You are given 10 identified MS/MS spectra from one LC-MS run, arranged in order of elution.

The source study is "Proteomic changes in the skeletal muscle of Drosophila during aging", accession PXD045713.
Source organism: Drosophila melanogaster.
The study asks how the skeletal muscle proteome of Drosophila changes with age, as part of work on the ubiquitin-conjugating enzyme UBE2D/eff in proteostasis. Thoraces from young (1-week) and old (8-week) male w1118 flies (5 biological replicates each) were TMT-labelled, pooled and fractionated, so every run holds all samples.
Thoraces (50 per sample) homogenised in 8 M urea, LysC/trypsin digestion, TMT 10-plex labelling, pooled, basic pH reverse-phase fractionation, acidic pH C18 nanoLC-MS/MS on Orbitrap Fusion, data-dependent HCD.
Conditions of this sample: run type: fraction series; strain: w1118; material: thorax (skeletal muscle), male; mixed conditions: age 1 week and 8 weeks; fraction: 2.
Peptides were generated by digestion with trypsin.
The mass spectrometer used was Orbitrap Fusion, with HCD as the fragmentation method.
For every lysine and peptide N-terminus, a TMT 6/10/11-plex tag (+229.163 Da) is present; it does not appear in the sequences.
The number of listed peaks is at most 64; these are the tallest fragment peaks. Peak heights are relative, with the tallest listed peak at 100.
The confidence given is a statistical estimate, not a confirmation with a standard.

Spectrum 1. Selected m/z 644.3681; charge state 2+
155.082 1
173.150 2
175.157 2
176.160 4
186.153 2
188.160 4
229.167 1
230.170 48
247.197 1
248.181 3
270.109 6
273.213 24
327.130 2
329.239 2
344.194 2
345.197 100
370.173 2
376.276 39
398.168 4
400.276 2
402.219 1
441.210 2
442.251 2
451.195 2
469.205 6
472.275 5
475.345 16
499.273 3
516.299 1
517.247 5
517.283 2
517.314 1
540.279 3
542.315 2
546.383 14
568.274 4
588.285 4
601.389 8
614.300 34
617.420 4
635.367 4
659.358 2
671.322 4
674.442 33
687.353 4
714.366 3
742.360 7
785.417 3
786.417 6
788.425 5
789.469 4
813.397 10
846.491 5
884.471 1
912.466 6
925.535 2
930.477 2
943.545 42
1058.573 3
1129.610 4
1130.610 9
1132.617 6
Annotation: {"y1": 376.276, "y2": 475.345, "y3": 546.383, "y4": 617.420, "y5": 674.442, "y6": 789.469, "y7": 846.491, "y8": 943.545, "y8++": 472.275, "b1": 345.197, "b2": 442.251, "b3": 499.273, "b4": 614.300, "b5": 671.322, "b6": 742.360, "b7": 813.397, "b8": 912.466, "y8-H2O": 925.535, "a6": 714.366, "a8": 884.471, "parent-H2O++": 635.367, "PG internal": 155.082, "PGD internal": 270.109, "PGDG internal": 327.130, "PGDGA internal": 398.168, "PGDGAA internal": 469.205, "cleaved tag": 230.170}
Suggested sequence: DPGDGAAVK
Match probability: 99%
Other possibilities: none

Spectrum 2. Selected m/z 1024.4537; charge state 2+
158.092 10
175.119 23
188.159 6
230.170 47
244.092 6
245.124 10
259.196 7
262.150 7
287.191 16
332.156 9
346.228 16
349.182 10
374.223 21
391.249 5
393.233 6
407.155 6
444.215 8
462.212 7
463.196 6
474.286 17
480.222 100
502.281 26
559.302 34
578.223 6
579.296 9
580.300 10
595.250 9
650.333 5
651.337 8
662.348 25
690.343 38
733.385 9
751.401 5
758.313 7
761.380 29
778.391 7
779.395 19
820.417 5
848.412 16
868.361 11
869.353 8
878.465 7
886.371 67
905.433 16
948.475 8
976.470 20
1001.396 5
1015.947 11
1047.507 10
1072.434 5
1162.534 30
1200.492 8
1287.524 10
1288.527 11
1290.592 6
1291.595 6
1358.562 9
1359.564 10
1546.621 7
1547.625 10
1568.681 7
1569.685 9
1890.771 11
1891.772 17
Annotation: {"y1": 175.119, "y2": 262.150, "y3": 349.182, "y4": 480.222, "y5": 595.250, "y6": 758.313, "y7": 886.371, "y8": 1001.396, "y9": 1072.434, "y11": 1200.492, "y12": 1287.524, "y13": 1358.562, "y15": 1546.621, "b1": 287.191, "b2": 374.223, "b3": 502.281, "b4": 559.302, "b5": 690.343, "b6": 761.380, "b7": 848.412, "b8": 905.433, "b9": 976.470, "b10": 1047.507, "b11": 1162.534, "b12": 1290.592, "b14": 1568.681, "y1-NH3": 158.092, "y2-NH3": 245.124, "y3-NH3": 332.156, "y4-H2O": 462.212, "y4-NH3": 463.196, "y5-NH3": 578.223, "y7-H2O": 868.361, "a1": 259.196, "a2": 346.228, "a3": 474.286, "a5": 662.348, "a6": 733.385, "a7": 820.417, "a9": 948.475, "parent-NH3++": 1015.947, "DQ internal": 244.092, "DQY internal": 407.155, "cleaved tag": 230.170, "y12 iso1": 1288.527, "b12 iso1": 1291.595, "y13 iso1": 1359.564, "y15 iso1": 1547.625, "b14 iso1": 1569.685}
Suggested sequence: GSQGMASGAADQYDMSSR
Match probability: 99%
Other possibilities: none

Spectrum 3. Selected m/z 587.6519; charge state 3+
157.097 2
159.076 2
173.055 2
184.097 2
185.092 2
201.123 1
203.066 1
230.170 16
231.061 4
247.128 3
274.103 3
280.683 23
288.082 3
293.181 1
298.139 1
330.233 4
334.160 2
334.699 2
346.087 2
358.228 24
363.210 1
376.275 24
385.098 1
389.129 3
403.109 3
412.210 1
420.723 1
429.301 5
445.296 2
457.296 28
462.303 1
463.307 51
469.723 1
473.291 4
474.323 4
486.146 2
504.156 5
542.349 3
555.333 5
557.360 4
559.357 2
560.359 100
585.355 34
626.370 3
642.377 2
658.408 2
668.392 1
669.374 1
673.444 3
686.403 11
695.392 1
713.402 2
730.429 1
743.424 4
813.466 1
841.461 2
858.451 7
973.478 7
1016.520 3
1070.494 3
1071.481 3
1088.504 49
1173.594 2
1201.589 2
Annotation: {"y1": 376.275, "y2": 463.307, "y3": 560.359, "y3++": 280.683, "y4": 673.444, "b1": 358.228, "b2": 457.296, "b3": 585.355, "b4": 686.403, "b5": 743.424, "b6": 858.451, "b7": 973.478, "b8": 1088.504, "b9": 1201.589, "y2-H2O": 445.296, "y3-H2O": 542.349, "b4-H2O": 668.392, "b4-NH3": 669.374, "b8-H2O": 1070.494, "b8-NH3": 1071.481, "a1": 330.233, "a2": 429.301, "a3": 557.360, "a4": 658.408, "a9": 1173.594, "PS-CO internal": 157.097, "TG internal": 159.076, "GD internal": 173.055, "PS internal": 185.092, "DD-CO internal": 203.066, "DD internal": 231.061, "TGD internal": 274.103, "GDD internal": 288.082, "DDD internal": 346.087, "TGDD internal": 389.129, "GDDD internal": 403.109, "cleaved tag": 230.170}
Suggested sequence: QVQTGDDDLPSK
Match probability: 99%
Other possibilities: none

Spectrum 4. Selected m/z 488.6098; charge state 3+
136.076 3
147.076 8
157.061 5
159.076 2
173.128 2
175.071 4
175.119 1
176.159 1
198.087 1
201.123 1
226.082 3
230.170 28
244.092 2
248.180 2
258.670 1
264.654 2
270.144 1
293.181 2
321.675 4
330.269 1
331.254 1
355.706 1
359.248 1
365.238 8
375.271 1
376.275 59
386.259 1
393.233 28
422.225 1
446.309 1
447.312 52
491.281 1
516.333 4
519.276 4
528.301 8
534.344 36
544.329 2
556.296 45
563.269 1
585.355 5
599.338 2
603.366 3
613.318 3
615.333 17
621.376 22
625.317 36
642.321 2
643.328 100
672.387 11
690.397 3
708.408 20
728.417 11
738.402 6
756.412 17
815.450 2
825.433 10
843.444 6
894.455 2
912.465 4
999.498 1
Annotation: {"y1": 376.275, "y2": 447.312, "y3": 534.344, "y4": 621.376, "y5": 708.408, "b1": 393.233, "b2": 556.296, "b3": 643.328, "b4": 756.412, "b5": 843.444, "y1-NH3": 359.248, "y3-H2O": 516.333, "y3-H2O++": 258.670, "y4-H2O": 603.366, "y5-H2O": 690.397, "b3-H2O": 625.317, "b4-H2O": 738.402, "b5-H2O": 825.433, "b6-H2O": 912.465, "b7-H2O": 999.498, "a1": 365.238, "a2": 528.301, "a3": 615.333, "a4": 728.417, "a5": 815.450, "SS-CO internal": 147.076, "SS-H2O internal": 157.061, "SA internal": 159.076, "SI-CO internal": 173.128, "SS internal": 175.071, "SI internal": 201.123, "immonium Y": 136.076, "cleaved tag": 230.170}
Suggested sequence: YYSISSSAK
Match probability: 99%
Other possibilities: none

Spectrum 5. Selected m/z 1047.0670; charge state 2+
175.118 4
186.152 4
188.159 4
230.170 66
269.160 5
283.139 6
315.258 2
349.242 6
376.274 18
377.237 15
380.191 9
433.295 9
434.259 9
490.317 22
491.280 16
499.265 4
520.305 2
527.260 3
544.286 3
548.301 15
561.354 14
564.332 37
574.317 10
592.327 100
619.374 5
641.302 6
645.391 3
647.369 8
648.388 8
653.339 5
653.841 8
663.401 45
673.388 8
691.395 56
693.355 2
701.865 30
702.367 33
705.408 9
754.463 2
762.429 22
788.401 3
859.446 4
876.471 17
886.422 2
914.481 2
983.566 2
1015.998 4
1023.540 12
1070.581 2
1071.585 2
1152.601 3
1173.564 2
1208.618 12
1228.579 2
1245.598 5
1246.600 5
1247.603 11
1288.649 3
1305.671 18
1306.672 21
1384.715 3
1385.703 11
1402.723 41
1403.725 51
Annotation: {"y1": 376.274, "y2": 433.295, "y3": 490.317, "y4": 561.354, "y5": 648.388, "y6": 705.408, "y7": 762.429, "y8": 876.471, "y9": 1023.540, "y11": 1208.618, "y12": 1305.671, "y12++": 653.339, "y13": 1402.723, "y13++": 701.865, "b1": 377.237, "b2": 434.259, "b3": 491.280, "b4": 592.327, "b5": 691.395, "b9": 1070.581, "y8-NH3": 859.446, "y12-NH3": 1288.649, "y13-H2O": 1384.715, "y13-NH3": 1385.703, "y13-NH3++": 693.355, "b4-H2O": 574.317, "b5-H2O": 673.388, "a1": 349.242, "a4": 564.332, "a5": 663.401, "PGQ internal": 283.139, "PPGQ internal": 380.191, "PPGQF internal": 527.260, "PPGQFN internal": 641.302, "cleaved tag": 230.170, "y13++ iso1": 702.367, "b9 iso1": 1071.585, "y12 iso1": 1306.672, "y13 iso1": 1403.725}
Suggested sequence: FGGTVPPGQFNGGSAGGK
Match probability: 90%
Other possibilities: none

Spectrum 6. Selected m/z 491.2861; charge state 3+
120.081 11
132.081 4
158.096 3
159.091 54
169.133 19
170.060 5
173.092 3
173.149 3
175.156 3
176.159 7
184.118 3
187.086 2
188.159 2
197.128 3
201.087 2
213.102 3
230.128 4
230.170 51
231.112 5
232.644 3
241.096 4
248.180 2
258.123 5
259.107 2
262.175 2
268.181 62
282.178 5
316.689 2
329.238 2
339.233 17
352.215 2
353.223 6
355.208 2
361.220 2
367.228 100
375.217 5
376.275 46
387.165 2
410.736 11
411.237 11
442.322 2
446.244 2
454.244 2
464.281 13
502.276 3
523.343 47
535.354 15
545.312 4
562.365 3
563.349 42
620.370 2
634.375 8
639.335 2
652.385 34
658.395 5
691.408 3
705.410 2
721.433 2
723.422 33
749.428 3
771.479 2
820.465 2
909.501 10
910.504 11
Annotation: {"y1": 376.275, "y2": 523.343, "y2++": 262.175, "y3": 652.385, "y4": 723.422, "y5": 909.501, "b1": 367.228, "b1++": 184.118, "b2": 464.281, "b2++": 232.644, "b3": 563.349, "b3++": 282.178, "b4": 749.428, "b4++": 375.217, "b5": 820.465, "b5++": 410.736, "y3-H2O": 634.375, "y4-H2O": 705.410, "y5-H2O++": 446.244, "a1": 339.233, "a3": 535.354, "a4": 721.433, "PV-CO internal": 169.133, "AE-CO internal": 173.092, "PV internal": 197.128, "AE internal": 201.087, "WA-CO internal": 230.128, "WA internal": 258.123, "WAE internal": 387.165, "PVWA internal": 454.244, "immonium F": 120.081, "immonium W": 159.091, "cleaved tag": 230.170, "b5++ iso1": 411.237, "y5 iso1": 910.504}
Suggested sequence: HPVWAEFK
Match probability: 99%
Other possibilities: none

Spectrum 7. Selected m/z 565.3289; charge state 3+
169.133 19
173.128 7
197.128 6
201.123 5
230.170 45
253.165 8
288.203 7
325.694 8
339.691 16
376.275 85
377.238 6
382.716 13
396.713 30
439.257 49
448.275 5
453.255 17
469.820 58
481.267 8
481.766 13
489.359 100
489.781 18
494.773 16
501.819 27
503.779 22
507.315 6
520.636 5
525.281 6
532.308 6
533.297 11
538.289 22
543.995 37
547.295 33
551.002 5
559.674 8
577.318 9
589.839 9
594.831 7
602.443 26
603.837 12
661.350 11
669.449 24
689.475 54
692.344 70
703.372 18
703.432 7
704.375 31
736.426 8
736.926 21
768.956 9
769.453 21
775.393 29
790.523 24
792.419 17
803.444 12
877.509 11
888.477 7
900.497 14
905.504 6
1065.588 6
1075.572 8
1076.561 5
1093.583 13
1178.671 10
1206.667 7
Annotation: {"y1": 376.275, "y2": 489.359, "y6++": 501.819, "b1": 377.238, "b2": 448.275, "b3": 577.318, "b4": 692.344, "b6++": 481.267, "y4-CH4SO": 669.449, "y6-CH4SO++": 469.820, "parent-CH4SO+++": 543.995, "cleaved tag": 230.170}
Suggested sequence: FAEDLRPM(ox)LK
Match probability: 99%
Other possibilities: none
Another precursor seems to contribute: RYENLTSIIK, charge 3, m/z 565.68; its peaks: y3 602.443, y4 689.475, y5 790.523, b4 792.419, b5 905.504, b7 1093.583, b8 1206.667

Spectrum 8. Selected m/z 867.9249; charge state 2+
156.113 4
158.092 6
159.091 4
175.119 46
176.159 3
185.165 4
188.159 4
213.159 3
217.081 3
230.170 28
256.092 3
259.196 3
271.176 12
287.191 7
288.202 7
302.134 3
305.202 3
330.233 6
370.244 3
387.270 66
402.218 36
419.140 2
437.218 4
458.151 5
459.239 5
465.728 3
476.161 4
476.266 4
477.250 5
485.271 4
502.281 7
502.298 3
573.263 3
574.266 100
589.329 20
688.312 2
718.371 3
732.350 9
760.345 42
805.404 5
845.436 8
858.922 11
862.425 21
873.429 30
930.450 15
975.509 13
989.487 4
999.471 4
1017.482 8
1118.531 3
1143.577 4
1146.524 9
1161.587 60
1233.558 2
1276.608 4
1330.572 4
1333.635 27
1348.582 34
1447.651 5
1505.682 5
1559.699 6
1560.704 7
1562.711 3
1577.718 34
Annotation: {"y1": 175.119, "y2": 288.202, "y3": 387.270, "y4": 502.298, "y5": 589.329, "y6": 718.371, "y7": 805.404, "y8": 862.425, "y9": 975.509, "y10": 1161.587, "y11": 1276.608, "y12": 1333.635, "b1": 287.191, "b2": 402.218, "b3": 459.239, "b4": 574.266, "b5": 760.345, "b6": 873.429, "b7": 930.450, "b8": 1017.482, "b9": 1146.524, "b10": 1233.558, "b11": 1348.582, "b12": 1447.651, "y1-NH3": 158.092, "y2-NH3": 271.176, "y3-NH3": 370.244, "y4-NH3": 485.271, "y10-H2O": 1143.577, "b8-H2O": 999.471, "b11-H2O": 1330.572, "a1": 259.196, "a5": 732.350, "a6": 845.436, "a8": 989.487, "a9": 1118.531, "parent-H2O++": 858.922, "VL-CO internal": 185.165, "VL internal": 213.159, "SE internal": 217.081, "SDV internal": 302.134, "SESD internal": 419.140, "immonium W": 159.091, "cleaved tag": 230.170}
Suggested sequence: GDGDWLGSESDVLR
Match probability: 99%
Other possibilities: none

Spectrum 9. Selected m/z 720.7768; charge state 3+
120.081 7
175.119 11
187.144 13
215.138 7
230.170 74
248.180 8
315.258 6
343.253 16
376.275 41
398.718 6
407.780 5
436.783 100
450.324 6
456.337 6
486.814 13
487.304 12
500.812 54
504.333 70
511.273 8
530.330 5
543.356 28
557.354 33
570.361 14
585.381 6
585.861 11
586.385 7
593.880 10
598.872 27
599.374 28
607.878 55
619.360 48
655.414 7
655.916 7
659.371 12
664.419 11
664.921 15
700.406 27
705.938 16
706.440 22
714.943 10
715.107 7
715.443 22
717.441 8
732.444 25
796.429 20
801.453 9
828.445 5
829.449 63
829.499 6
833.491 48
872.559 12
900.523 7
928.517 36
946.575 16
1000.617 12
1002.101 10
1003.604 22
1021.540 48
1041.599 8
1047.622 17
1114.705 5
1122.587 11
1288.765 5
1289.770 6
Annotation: {"y1": 376.275, "y2": 504.333, "y3": 619.360, "y4": 732.444, "y5": 833.491, "y6": 946.575, "y7": 1047.622, "y9": 1288.765, "b1": 343.253, "b4": 872.559, "b4++": 436.783, "b5": 1000.617, "b5++": 500.812, "b6++": 557.354, "b7++": 607.878, "b8++": 664.419, "b9++": 714.943, "y2-NH3": 487.304, "b7-H2O++": 598.872, "b8-H2O++": 655.414, "b9-H2O++": 705.938, "a1": 315.258, "parent-NH3+++": 715.107, "IT-CO internal": 187.144, "IT internal": 215.138, "cleaved tag": 230.170, "b7-H2O++ iso1": 599.374, "b8-H2O++ iso1": 655.916, "b8++ iso1": 664.921, "b9-H2O++ iso1": 706.440, "y9 iso1": 1289.770}
Suggested sequence: LKGDQITITIDQK
Match probability: 99%
Other possibilities: none
Another precursor seems to contribute: LIEDEVITPQHEEIIR, charge 3, m/z 721.73; its peaks: y1 175.119, b2 456.337, y4 530.330, b3 585.381, y5 659.371, b4 700.406, y6 796.429, b5 829.449, b6 928.517, y8 1021.540, b7 1041.599, y9 1122.587

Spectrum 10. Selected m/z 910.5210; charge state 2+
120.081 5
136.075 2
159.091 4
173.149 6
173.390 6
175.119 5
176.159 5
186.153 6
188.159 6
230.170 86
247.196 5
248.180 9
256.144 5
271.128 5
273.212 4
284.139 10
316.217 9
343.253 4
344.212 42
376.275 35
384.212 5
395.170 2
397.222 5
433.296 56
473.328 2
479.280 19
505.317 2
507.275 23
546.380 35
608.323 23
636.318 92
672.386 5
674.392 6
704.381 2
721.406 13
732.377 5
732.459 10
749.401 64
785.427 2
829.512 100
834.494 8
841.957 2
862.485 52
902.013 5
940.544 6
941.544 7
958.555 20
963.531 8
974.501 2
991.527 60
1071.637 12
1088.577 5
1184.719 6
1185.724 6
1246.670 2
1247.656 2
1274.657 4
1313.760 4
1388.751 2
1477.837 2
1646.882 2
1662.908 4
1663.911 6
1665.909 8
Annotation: {"y1": 376.275, "y2": 433.296, "y3": 546.380, "y4": 732.459, "y5": 829.512, "y6": 958.555, "y7": 1071.637, "y8": 1184.719, "y9": 1313.760, "b1": 344.212, "b2": 507.275, "b3": 636.318, "b4": 749.401, "b5": 862.485, "b6": 991.527, "b7": 1088.577, "b8": 1274.657, "y6-H2O": 940.544, "b4-NH3": 732.377, "b6-NH3": 974.501, "a1": 316.217, "a2": 479.280, "a3": 608.323, "a4": 721.406, "a5": 834.494, "a6": 963.531, "a8": 1246.670, "parent-NH3++": 902.013, "PW-CO internal": 256.144, "PW internal": 284.139, "PWL internal": 397.222, "immonium Y": 136.075, "immonium W": 159.091, "cleaved tag": 230.170, "y6-H2O iso1": 941.544, "y8 iso1": 1185.724}
Suggested sequence: NYELLEPWLGK
Match probability: 99%
Other possibilities: none